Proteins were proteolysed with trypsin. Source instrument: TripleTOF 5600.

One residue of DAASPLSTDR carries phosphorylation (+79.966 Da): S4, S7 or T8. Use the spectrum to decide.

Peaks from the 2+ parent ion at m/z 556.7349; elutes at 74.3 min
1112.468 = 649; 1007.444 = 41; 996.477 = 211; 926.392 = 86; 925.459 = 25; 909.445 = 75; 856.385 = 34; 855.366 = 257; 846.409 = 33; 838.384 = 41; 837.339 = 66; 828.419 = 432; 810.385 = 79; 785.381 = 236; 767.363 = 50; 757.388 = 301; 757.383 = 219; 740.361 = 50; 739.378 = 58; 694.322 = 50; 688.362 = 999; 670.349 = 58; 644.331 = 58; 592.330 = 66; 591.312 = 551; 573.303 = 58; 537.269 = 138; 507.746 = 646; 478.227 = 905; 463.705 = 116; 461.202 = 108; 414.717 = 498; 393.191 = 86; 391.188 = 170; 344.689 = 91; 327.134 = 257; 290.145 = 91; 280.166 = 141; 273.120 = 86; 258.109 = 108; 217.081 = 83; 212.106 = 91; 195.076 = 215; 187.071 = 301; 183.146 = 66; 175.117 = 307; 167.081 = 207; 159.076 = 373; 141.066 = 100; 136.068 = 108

The modification sits at S4, so the peptide is DAAS(ph)PLSTDR. Ion evidence (y4 at 478.227, y5 at 591.312 and y6 at 688.362) fits S4, not S7. y4 at 478.227, y5 at 591.312 and y6 at 688.362 can be explained by S4 but not by T8.

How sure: very strong
Peak assignments: y1 175.12, y2 290.15, y3 391.19, y4 478.23, y5 591.31, y6 688.36, y6^2+ 344.69, y7 855.37, y8 926.39, y8^2+ 463.71, b2 187.07, b3 258.11, y2-NH3 273.12, y4-NH3 461.20, y5-H2O 573.30, y6-H2O 670.35, y7-H3PO4 757.38, y7-H2O 837.34, y8-H3PO4 828.42, y8-H3PO4^2+ 414.72, b4-H3PO4 327.13, b6-H3PO4 537.27, a2 159.08, precursor-H3PO4^2+ 507.75, precursor 1112.47, internal-TD 217.08